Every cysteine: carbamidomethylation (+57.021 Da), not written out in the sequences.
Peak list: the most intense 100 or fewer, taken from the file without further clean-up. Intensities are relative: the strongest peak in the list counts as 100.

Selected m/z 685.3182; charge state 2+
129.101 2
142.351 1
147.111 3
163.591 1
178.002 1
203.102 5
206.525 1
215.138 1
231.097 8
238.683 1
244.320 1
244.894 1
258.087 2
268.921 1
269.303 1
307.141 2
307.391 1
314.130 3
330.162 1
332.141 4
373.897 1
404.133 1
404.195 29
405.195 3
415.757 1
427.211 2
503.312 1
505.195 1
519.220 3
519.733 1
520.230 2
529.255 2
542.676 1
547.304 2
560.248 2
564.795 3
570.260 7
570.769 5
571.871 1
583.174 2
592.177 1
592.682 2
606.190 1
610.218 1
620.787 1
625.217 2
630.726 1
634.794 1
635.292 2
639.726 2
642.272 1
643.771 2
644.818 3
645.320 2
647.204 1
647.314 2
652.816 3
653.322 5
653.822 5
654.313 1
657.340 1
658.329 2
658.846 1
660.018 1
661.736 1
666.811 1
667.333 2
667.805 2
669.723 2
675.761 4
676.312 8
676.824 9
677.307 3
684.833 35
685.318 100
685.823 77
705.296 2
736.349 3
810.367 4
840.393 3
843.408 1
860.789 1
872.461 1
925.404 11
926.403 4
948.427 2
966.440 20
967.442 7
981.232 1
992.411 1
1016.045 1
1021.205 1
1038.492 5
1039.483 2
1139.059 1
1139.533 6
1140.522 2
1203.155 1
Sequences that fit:
1. TETIDYKDPCK (0.99)
Modified residues: only the fixed ones | Elemental formula: C58H92N14O22S | Theoretical neutral mass: 1368.6231 Da | Intensity explained: 68% | Backbone bonds with an ion: 10 of 10 | Neutral mass: 1368.622 Da
Fragment matches: 129.10 -> y1-H2O; 147.11 -> y1; 203.10 -> a2; 215.14 -> int TI; 231.10 -> b2; 258.09 -> int PC; 307.14 -> y2; 314.13 -> b3-H2O; 330.16 -> int TID; 332.14 -> b3; 404.20 -> y3; 405.20 -> y3 isotope; 427.21 -> b4-H2O; 519.22 -> y4; 560.25 -> b5; 570.26 -> y9++; 634.79 -> y10++; 635.29 -> y10++ isotope; 647.31 -> y5; 676.31 -> p-H2O++; 685.32 -> p++; 685.82 -> p++ isotope; 705.30 -> b6-H2O; 810.37 -> y6; 925.40 -> y7; 926.40 -> y7 isotope; 948.43 -> b8-H2O; 966.44 -> b8; 967.44 -> b8 isotope; 1038.49 -> y8; 1139.53 -> y9

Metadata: Sample conditions: run type: standard. The method of fragmentation was HCD. Source: synthetic peptides.